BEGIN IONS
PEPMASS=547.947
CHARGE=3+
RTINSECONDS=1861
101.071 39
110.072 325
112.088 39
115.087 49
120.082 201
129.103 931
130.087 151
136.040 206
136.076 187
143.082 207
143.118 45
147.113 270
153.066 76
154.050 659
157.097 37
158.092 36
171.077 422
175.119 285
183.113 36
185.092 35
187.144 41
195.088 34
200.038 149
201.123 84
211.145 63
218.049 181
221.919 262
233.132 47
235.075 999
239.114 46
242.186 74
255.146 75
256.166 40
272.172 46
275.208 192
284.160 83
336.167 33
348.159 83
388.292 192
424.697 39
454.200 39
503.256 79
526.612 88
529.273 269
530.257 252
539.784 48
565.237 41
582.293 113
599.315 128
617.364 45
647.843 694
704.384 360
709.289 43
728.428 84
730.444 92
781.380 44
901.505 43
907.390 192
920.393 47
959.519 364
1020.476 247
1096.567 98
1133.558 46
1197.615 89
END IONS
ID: SM[Oxidation]IPTHGGDINDIKK, secure
Modifications: oxidation on M2; Formula: C69H116N20O24S; Calculated monoisotopic mass: 1640.8192 Da; Intensity explained: 54%; Source protein: Pre-mRNA-processing factor 6 (PRPF6, O94906); Taxon: Homo sapiens; Observed mass: 1640.819 Da; Order taken from the database: S1-M2, G7-D9, N11-D12
Peaks accounted for: imm H = 110.072, y1-H2O = 129.103, y1-NH3 = 130.087, y1 = 147.113, b2-CH4SO = 171.077, b2 = 235.075, y2 = 275.208, b3-CH4SO = 284.160, int(PTH) = 336.167, b3 = 348.159, y3 = 388.292, prec-CH4SO³⁺ = 526.612, y10-H2O²⁺ = 539.784, int(PTHGGD) = 565.237, y11²⁺ = 599.315, y5 = 617.364, y12²⁺ = 647.843, y13²⁺ = 704.384, y6 = 730.444, y9 = 959.519, y10 = 1096.567, y11 = 1197.615

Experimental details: Organism of origin: Homo sapiens. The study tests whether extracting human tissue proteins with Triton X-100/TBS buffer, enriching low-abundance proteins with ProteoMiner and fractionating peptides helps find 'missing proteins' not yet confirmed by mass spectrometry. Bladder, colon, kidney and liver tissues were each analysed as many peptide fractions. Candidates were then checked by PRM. Sample details: material: bladder tissue; method: LC-MS/MS, Q Exactive HF. The method of fragmentation was HCD.